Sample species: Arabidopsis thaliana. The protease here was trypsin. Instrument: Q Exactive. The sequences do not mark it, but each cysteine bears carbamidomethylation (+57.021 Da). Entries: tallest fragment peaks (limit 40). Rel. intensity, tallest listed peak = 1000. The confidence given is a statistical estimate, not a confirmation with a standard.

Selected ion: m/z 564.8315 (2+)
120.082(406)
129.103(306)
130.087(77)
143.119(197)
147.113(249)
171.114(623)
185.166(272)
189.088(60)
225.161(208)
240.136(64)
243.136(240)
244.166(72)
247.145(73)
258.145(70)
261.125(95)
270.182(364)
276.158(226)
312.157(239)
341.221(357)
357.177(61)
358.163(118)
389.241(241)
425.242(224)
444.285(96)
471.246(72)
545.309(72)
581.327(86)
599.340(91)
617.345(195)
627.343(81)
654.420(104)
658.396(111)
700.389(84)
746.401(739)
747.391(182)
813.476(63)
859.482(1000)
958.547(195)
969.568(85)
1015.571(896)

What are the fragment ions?
147.11 (y1); 276.16 (y2); 389.24 (y3); 617.35 (y5); 746.40 (y6); 859.48 (y7); 958.55 (y8); 1015.57 (y9); 171.11 (b2); 270.18 (b3); 627.34 (b6); 129.10 (y1-H2O); 130.09 (y1-NH3); 258.15 (y2-H2O); 599.34 (y5-H2O); 143.12 (a2); 243.14 (int(IE)); 358.16 (int(IES[Formyl])); 471.25 (int(IES[Formyl]L))

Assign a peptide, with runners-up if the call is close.
IGVIES[Formyl]LLEK
Chance of being right: 85%
Alternative assignments: something unlisted, probability 15%

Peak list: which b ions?
b2, b3 and b6.

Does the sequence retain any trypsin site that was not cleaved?
Zero missed sites.

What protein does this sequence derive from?
Phosphoglycerate kinase 1, chloroplastic (PGK1, Q9LD57), residues 282 to 291; the same sequence is also encoded elsewhere (other genes: 2).

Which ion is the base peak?
m/z: 859.482 | Ion: y7 | Description: the last 7 residues (IESLLEK), charge 1+